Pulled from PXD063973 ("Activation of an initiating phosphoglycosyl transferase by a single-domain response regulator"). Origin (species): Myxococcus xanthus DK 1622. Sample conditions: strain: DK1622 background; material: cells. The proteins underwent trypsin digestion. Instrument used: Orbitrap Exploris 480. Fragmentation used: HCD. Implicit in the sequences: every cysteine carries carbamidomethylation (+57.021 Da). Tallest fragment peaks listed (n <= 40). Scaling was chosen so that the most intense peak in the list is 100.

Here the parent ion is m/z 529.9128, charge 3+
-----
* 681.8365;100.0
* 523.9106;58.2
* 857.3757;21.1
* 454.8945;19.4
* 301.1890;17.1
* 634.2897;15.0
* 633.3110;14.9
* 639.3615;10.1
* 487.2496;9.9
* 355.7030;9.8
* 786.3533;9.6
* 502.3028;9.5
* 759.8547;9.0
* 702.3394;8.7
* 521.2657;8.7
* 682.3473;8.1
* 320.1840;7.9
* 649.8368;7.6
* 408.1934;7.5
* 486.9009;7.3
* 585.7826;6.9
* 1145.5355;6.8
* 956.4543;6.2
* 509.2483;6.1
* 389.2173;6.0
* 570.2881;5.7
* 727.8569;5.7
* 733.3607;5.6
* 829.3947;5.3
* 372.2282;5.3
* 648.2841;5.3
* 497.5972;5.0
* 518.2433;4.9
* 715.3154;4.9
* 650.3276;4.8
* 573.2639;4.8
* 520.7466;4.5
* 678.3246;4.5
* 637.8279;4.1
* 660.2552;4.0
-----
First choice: ECKEMAEAHLNQK
How sure: 99%
Error: -1.0 ppm | Matched intensity: 30% | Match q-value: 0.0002 | Source protein: DnaK family protein (MXAN_6605, Q1CY00) | Residues: 723-735 | Neutral mass: 1586.717 Da | Residues whose order the peaks leave open: M5-E7, N11-K13
What each peak is: y3 (389.2173) | y4 (502.3028) | y5 (639.3615) | y5^2 (320.1840) | y6^2 (355.7030) | y9^2 (521.2657) | y10^2 (585.7826) | y11^2 (649.8368) | y12^3 (486.9009) | b5-18 (660.2552) | b11-18^2 (648.2841) | prec-18^3 (523.9106)
Likely interfering peptide: ADEQRDAAVM[Oxidation]DAPGK (3+), giving y3 (301.1890) | y4 (372.2282) | y6 (634.2897) | y7 (733.3607) | b8 (857.3757) | b9 (956.4543)